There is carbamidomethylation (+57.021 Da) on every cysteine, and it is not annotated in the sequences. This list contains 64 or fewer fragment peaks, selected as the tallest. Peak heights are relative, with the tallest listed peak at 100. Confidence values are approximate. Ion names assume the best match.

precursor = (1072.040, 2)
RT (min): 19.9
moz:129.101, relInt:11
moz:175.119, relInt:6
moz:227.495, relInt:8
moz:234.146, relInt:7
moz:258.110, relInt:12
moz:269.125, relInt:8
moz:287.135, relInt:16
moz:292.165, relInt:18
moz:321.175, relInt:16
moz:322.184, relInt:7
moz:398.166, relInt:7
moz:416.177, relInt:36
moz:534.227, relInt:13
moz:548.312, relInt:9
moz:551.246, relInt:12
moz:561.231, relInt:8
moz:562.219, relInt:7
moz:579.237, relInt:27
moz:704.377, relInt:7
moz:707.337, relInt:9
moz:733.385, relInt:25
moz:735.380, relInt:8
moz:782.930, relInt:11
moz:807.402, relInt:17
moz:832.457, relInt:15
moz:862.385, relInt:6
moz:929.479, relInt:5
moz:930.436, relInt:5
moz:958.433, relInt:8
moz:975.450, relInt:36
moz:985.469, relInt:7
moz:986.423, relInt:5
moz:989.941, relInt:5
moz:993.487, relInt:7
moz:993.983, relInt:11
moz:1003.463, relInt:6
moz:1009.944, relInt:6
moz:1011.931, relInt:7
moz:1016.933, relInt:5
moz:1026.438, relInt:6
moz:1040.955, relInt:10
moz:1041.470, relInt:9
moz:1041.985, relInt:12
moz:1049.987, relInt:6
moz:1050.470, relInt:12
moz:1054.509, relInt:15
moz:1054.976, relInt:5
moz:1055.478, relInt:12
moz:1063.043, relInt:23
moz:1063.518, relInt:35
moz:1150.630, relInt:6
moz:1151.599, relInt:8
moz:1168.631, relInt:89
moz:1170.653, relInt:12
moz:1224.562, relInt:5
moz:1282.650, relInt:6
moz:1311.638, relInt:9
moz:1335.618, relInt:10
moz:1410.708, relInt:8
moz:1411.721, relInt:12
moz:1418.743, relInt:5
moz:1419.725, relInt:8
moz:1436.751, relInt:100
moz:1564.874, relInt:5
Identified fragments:
y(2)+	234.146
y(3)+	321.175
y(5)+	548.312
y(7)+	733.385
y(8)+	832.457
y(12)+	1168.631
y(13)+	1282.650
y(15)+	1436.751
y(16)+	1564.874
y(16)++	782.930
b(3)+	287.135
b(4)+	416.177
b(5)+	579.237
b(6)+	707.337
b(9)+	975.450
b(13)+	1311.638
b(14)+	1410.708
y(1)-H2O+	129.101
y(12)-H2O+	1150.630
y(12)-NH3+	1151.599
y(15)-H2O+	1418.743
y(15)-NH3+	1419.725
b(3)-H2O+	269.125
b(4)-H2O+	398.166
b(5)-H2O+	561.231
b(5)-NH3+	562.219
b(9)-NH3+	958.433
b(10)-H2O+	1054.509
b(10)-NH3+	1055.478
a(5)+	551.246
p-H2O++	1063.043
p-NH3++	1063.518
internal QE	258.110
internal YK	292.165
b(14)+ isotope	1411.721
Assignment: TGQEYKPGNPPAAVGQNISSK
Confidence: very strong
Close rivals: none
Chemical formula: C92H147N27O32; Calculated mass: 2142.0705 Da; Share of listed intensity explained: 74%; Bonds covered: 11 of 20; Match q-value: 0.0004; Source protein: Bifunctional glutamate/proline--tRNA ligase (EPRS1, A0AAA9TMZ2); Observed mass: 2142.065 Da

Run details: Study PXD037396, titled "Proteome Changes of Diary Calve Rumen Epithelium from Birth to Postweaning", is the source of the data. The sample was taken from Bos taurus. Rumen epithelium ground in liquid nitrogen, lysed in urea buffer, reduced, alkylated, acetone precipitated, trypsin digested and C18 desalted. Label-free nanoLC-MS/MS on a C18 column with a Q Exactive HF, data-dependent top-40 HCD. Proteins were subjected to digestion with trypsin. Acquired on Q Exactive HF with HCD.